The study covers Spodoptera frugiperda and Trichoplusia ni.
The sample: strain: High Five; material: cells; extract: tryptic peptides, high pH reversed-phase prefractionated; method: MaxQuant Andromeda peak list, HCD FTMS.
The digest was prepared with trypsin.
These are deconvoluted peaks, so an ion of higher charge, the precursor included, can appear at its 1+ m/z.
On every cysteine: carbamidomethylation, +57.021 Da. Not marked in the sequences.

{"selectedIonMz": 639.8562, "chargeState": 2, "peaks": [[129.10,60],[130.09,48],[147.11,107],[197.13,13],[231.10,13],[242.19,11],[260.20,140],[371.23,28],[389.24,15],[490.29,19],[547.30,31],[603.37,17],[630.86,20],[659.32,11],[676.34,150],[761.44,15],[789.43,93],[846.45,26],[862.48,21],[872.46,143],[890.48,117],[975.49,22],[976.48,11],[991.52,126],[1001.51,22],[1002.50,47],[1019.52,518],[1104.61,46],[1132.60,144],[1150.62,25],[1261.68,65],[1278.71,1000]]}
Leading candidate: RNYLELTELK [almost certain]
Chemical formula: C57H95N15O18 | Mass error: -0.1 ppm | Share of listed intensity explained: 93% | Bond coverage: 6 of 9 | Observed mass: 1277.698 Da | Residues the ladder does not order: R1-L4
Annotation: y1-H2O (129.10), y1-NH3 (130.09), y1 (147.11), TE internal (231.10), y2-H2O (242.19), y2 (260.20), y3-H2O (371.23), y3 (389.24), y4 (490.29), b4 (547.30), y5 (603.37), precursor-H2O²⁺ (630.86), b5-NH3 (659.32), b5 (676.34), b6 (789.43), a7 (862.48), b7-H2O (872.46), b7 (890.48), a8 (991.52), b8-H2O (1001.51), b8 (1019.52), a9 (1104.61), b9 (1132.60), precursor (1278.71)